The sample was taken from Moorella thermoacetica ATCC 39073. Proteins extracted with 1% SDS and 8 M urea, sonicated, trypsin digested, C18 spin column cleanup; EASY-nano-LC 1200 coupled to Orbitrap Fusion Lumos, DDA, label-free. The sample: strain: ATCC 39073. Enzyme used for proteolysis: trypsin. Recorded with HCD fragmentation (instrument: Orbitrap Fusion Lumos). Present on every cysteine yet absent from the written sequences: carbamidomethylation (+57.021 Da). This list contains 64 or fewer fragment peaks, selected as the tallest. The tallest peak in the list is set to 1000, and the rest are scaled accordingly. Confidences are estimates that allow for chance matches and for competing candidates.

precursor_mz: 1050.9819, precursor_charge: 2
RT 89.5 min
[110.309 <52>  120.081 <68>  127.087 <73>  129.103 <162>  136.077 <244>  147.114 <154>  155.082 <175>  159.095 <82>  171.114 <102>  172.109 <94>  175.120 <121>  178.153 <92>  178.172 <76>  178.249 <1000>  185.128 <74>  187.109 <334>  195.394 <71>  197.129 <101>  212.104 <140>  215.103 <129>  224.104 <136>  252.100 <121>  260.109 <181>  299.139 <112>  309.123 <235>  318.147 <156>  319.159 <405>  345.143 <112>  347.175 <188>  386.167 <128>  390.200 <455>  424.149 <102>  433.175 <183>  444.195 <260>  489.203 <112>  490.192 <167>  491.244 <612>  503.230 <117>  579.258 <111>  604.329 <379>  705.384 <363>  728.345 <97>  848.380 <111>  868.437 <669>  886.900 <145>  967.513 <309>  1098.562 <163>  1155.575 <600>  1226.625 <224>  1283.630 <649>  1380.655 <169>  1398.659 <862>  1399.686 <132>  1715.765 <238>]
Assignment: DVNGPGYN[Deamidated]GAGMVYTLTAGDK
Confidence: confident, 99%
Mods: deamidation on N8; Elemental formula: C90H137N23O33S; Error: +1.1 ppm; Intensity explained: 69%; Bond coverage: 16 of 20; Stretches of unproven order: D1-V2, P5-Y7, G19-D20
Ions assigned:
y14: 1398.659
y8: 868.437
y13: 1283.630
y5: 491.244
y11: 1155.575
y4: 390.200
y3: 319.159
y6: 604.329
y7: 705.384
a2: 187.109
y9: 967.513
imm Y: 136.077
y17: 1715.765
y12: 1226.625
internal-PGYN[Deamidated]: 433.175
internal-AGM: 260.109
internal-GP: 155.082
y14-H2O: 1380.655
internal-PGYN[Deamidated]G: 490.192
y10: 1098.562
y1-H2O: 129.103
internal-PGY: 318.147
y1: 147.114
y18++: 886.900
internal-GPG: 212.104
b2: 215.103
b4: 386.167
internal-TAGD: 345.143
internal-GP-CO: 127.087